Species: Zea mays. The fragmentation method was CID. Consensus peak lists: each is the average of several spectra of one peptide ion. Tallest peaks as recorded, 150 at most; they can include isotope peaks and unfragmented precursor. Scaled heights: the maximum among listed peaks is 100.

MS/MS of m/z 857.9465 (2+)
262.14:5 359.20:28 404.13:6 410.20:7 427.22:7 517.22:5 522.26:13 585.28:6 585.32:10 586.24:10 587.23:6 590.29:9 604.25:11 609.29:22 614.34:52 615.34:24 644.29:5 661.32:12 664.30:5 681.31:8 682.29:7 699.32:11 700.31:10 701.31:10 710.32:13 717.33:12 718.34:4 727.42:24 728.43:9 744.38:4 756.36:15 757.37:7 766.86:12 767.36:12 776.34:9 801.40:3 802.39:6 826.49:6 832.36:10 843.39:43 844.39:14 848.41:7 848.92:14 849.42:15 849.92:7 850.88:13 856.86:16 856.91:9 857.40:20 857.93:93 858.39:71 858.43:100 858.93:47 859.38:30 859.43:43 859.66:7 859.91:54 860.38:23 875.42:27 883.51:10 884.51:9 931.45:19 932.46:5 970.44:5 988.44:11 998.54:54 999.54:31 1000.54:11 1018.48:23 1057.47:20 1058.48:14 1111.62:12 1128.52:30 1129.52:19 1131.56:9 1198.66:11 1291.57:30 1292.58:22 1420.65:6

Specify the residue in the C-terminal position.
The residue is lysine (K).

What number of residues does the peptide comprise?
A total of 17 residues.

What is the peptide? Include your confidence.
1. LNSDSSLN[Deamidated]GVLPIAADK, almost certain, 99%

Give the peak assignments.
  404.13 int NSDS
  517.22 b(5)
  586.24 b(6)-H2O
  587.23 b(6)-NH3
  604.25 b(6)
  614.34 y(6)
  615.34 y(6) 13C
  699.32 b(7)-H2O
  700.31 b(7)-NH3
  717.33 b(7)
  718.34 b(7) 13C
  727.42 y(7)
  728.43 y(7) 13C
  744.38 y(15)++
  801.40 y(16)++
  826.49 y(8)
  832.36 b(8)
  848.92 precursor-H2O++
  849.42 precursor-H2O++ 13C
  849.92 precursor-H2O++ 13C2
  857.93 precursor++
  858.43 precursor++ 13C
  858.93 precursor++ 13C2
  859.43 precursor++ 13C3
  883.51 y(9)
  884.51 y(9) 13C
  970.44 b(10)-H2O
  988.44 b(10)
  998.54 y(10)
  999.54 y(10) 13C
  1000.54 y(10) 13C2
  1111.62 y(11)
  1198.66 y(12)